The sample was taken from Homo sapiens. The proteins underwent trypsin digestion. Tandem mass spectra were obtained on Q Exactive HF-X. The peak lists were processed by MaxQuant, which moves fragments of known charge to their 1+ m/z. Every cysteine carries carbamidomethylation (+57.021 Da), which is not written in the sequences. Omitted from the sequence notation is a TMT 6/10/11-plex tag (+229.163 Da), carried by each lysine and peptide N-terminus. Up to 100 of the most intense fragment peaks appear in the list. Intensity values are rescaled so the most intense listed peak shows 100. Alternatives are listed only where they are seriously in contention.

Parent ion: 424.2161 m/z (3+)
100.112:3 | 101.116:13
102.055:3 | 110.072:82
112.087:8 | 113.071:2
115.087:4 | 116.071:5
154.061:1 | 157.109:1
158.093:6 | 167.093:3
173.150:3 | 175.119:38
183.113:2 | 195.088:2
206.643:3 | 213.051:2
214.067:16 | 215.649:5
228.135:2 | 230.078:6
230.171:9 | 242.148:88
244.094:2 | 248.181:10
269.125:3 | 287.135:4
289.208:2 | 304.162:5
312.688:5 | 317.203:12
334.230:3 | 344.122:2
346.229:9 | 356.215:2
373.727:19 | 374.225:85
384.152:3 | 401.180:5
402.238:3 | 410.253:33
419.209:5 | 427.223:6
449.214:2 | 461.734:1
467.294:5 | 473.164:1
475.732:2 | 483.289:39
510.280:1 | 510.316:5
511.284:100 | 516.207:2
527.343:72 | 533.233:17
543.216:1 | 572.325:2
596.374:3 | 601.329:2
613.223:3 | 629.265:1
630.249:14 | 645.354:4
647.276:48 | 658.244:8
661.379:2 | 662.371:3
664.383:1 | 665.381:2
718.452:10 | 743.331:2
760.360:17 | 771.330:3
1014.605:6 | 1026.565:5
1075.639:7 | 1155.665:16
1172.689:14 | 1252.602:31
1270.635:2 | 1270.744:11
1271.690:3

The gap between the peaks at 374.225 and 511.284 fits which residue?
The gap comes to 137.059. The residue that fits is histidine (H), residue mass 137.059.

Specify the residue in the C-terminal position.
R (arginine).

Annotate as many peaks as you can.
m/z 175.12: y1
m/z 304.16: y2
m/z 533.23: y4
m/z 647.28: y5
m/z 760.36: y6
m/z 449.21: y7++
m/z 317.20: b1
m/z 374.23: b2
m/z 511.28: b3
m/z 312.69: b4++
m/z 427.22: b6++
m/z 157.11: y1-H2O
m/z 158.09: y1-NH3
m/z 287.14: y2-NH3
m/z 401.18: y3-NH3
m/z 516.21: y4-NH3
m/z 629.27: y5-H2O
m/z 630.25: y5-NH3
m/z 743.33: y6-NH3
m/z 356.22: b2-H2O
m/z 475.73: b7-NH3++
m/z 289.21: a1
m/z 346.23: a2
m/z 483.29: a3
m/z 1270.64: prec
m/z 167.09: internal GH-CO
m/z 195.09: internal GH
m/z 228.14: internal LN
m/z 230.08: internal ND
m/z 244.09: internal NE
m/z 344.12: internal NDN
m/z 473.16: internal NDNE
m/z 102.06: imm. E
m/z 110.07: imm. H
m/z 112.09: imm. R-NH3
m/z 230.17: whole tag

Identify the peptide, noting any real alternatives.
* SGHLNDNER (prob. 99%)

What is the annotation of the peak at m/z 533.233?
Peak m/z 533.233 -> y4: the last 4 residues (DNER), charge 1+.

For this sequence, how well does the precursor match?
Taking 424.2161 as the calculated m/z, the error equals 0.0 ppm.

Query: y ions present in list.
y1, y2, y4, y5, y6 and y7.

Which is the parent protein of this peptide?
Importin-9 (IPO9, Q96P70), residues 1025 to 1033.